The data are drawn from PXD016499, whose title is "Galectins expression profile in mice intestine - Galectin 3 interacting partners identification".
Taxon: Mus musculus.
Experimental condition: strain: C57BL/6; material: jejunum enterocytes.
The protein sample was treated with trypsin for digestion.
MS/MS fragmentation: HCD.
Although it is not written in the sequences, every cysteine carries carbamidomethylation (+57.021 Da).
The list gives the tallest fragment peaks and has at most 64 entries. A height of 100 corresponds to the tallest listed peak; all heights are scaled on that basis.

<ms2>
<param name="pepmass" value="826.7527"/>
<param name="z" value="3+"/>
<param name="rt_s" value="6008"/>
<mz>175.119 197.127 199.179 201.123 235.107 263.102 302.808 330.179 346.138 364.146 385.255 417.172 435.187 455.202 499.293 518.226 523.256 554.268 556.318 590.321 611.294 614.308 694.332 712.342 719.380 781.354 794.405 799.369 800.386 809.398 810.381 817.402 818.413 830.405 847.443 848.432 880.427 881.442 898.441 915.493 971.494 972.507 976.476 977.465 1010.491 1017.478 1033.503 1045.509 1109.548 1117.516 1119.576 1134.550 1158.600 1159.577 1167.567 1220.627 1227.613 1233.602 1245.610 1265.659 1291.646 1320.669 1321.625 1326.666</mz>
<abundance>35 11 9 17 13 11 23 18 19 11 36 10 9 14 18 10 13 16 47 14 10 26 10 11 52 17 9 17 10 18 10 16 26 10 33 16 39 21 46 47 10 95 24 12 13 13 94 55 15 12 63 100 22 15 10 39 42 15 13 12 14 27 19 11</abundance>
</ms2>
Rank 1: (ac)-FQHVGTSVFLSVTGEQYGNPIR (prob. 55%) / something unlisted (prob. 45%)
Marked peaks:
175.119  y1
385.255  y3
499.293  y4
556.318  y5
719.380  y6
847.443  y7
976.476  y8
1033.503  y9
1134.550  y10
1233.602  y11
1320.669  y12
455.202  b3
554.268  b4
611.294  b5
712.342  b6
799.369  b7
898.441  b8
1045.509  b9
523.256  b9++
1158.600  b10
1245.610  b11
880.427  b16++
830.405  y7-NH3
1117.516  y10-NH3
694.332  b6-H2O
781.354  b7-H2O
1227.613  b11-H2O
614.308  b11-H2O++
1326.666  b12-H2O
201.123  internal LS